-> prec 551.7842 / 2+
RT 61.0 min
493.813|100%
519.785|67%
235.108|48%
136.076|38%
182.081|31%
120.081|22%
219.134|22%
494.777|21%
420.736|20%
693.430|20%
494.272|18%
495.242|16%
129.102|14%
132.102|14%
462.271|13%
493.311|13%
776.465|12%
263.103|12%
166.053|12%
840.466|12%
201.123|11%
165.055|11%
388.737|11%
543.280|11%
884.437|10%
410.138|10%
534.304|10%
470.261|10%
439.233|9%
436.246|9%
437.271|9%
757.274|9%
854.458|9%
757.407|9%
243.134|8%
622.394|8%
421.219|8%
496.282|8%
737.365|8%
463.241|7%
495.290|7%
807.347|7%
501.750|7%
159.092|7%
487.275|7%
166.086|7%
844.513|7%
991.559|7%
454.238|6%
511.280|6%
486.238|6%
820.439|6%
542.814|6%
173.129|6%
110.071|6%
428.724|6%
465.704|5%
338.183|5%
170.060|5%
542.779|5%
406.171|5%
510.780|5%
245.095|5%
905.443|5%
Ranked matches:
* DFM[+15.9949]AKKFSL, 0.99
Chemical formula: C51H79N11O14S
Calculated mass: 1101.5529 Da
Matched intensity: 45%
Observed mass: 1101.554 Da
Stretches of unproven order: none
Assignments: immonium F (120.081); y1 (132.102); y2-H2O (201.123); y2 (219.134); a2 (235.108); b2-H2O (245.095); b2 (263.103); y7-CH4SO^2 (388.737); b3 (410.138); y7^2 (420.736); y8-CH4SO^2 (462.271); b8^2 (486.238); y8^2 (494.272); y8^2 M+1 (494.777); prec-CH4SO^2 (519.785); prec-H2O^2 (542.779); y5 (622.394); y6 (693.430); b6 (737.365); y7-CH4SO (776.465); b7-CH4SO (820.439); y7 (840.466); b7 (884.437)

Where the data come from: The sample was prepared from Homo sapiens. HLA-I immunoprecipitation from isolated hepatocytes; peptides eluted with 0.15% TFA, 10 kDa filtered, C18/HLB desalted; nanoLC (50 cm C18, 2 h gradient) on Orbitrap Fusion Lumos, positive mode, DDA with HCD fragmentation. Experimental condition: extract: HLA-I bound peptides (immunoprecipitation). Sample preparation did not include digestion with a protease. Instrument: Orbitrap Fusion Lumos, HCD.